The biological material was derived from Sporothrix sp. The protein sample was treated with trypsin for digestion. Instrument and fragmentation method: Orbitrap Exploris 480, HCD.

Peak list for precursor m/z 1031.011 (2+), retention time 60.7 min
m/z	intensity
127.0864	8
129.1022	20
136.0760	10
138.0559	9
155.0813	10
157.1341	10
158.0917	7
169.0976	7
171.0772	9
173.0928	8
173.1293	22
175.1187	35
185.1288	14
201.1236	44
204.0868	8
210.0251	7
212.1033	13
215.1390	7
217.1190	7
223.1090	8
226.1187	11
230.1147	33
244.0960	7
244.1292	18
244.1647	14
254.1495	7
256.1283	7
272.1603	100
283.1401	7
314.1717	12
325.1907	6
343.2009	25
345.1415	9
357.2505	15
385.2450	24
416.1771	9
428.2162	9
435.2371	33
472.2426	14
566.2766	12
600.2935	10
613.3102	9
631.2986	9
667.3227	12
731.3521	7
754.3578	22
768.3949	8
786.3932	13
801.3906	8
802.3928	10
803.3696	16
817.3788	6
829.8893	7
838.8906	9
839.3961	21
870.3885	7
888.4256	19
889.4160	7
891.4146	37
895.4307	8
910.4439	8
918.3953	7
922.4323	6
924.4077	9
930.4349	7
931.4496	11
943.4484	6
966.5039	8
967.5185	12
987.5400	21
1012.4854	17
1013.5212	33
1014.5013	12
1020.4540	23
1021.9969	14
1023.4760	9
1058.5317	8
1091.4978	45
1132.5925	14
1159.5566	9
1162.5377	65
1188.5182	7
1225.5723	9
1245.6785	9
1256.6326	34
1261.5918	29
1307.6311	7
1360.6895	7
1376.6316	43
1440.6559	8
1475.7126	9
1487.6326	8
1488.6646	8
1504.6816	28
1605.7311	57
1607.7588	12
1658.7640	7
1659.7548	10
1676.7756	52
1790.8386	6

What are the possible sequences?
SLAIATQDVAAEHSTMPYR (99%)

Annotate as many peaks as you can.
136.0760 -> imm Y, 155.0813 -> internal-AT-H2O, 157.1341 -> internal-LA-CO, 158.0917 -> y1-NH3, 173.0928 -> internal-AT, 173.1293 -> a2, 175.1187 -> y1, 185.1288 -> internal-LA, 201.1236 -> b2, 212.1033 -> internal-TQ-H2O, 230.1147 -> internal-TQ, 244.1647 -> a3, 254.1495 -> b3-H2O, 272.1603 -> b3, 345.1415 -> internal-TQD, 357.2505 -> a4, 385.2450 -> b4, 416.1771 -> internal-ATQD, 435.2371 -> y3, 566.2766 -> y4, 631.2986 -> y11++, 667.3227 -> y5, 754.3578 -> y6, 803.3696 -> y14++, 829.8893 -> y15-H2O++, 838.8906 -> y15++, 891.4146 -> y7, 895.4307 -> y16++, 922.4323 -> y17-NH3++, 1020.4540 -> y8, 1021.9969 -> parent-H2O++, 1091.4978 -> y9, 1162.5377 -> y10, 1261.5918 -> y11, 1376.6316 -> y12, 1504.6816 -> y13, 1605.7311 -> y14, 1658.7640 -> y15-H2O, 1659.7548 -> y15-NH3, 1676.7756 -> y15

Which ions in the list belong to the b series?
b2, b3 and b4.